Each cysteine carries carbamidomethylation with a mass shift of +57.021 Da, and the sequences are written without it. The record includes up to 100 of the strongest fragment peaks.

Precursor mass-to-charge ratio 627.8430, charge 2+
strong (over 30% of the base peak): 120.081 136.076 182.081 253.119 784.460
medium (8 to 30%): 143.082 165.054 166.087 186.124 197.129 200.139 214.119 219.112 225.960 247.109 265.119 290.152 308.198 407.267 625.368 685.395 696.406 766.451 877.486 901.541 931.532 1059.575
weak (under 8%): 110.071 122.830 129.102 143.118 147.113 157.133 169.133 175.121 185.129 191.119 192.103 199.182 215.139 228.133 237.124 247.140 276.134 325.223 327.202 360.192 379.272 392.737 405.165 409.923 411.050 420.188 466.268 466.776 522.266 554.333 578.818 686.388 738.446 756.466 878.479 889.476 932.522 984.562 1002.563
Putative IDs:
1) YTLPPLVFAAY, 99%
PTMs: none; Molecular formula: C64H91N11O15; Calculated monoisotopic mass: 1253.6696 Da; Mass error: +1.5 ppm; Cleavages seen: 7 of 10; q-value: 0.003; Measured neutral mass: 1253.671 Da; Peptide ends: one end was not made by the enzyme
Fragment ions: {"120.08": "immonium F", "136.08": "immonium Y", "143.08": "AA internal", "182.08": "y1", "191.12": "FA-CO internal", "197.13": "TL-H2O internal", "215.14": "TL internal", "219.11": "FA internal", "237.12": "a2", "247.11": "b2-H2O", "253.12": "y2", "265.12": "b2", "290.15": "FAA internal", "308.20": "LPP internal", "360.19": "b3-H2O", "407.27": "PPLV internal", "554.33": "PPLVF internal", "625.37": "PPLVFA internal", "685.40": "b6", "756.47": "a7", "766.45": "b7-H2O", "784.46": "b7", "877.49": "y8", "931.53": "b8", "984.56": "b9-H2O", "1002.56": "b9"}

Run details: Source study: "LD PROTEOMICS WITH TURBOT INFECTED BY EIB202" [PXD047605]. Sample source (organism): Scophthalmus maximus. Experimental condition: material: liver lipid droplets; time: 48 hours post-injection; treatment: PBS injection (control). The protease here was trypsin. Setup: Q Exactive HF, HCD.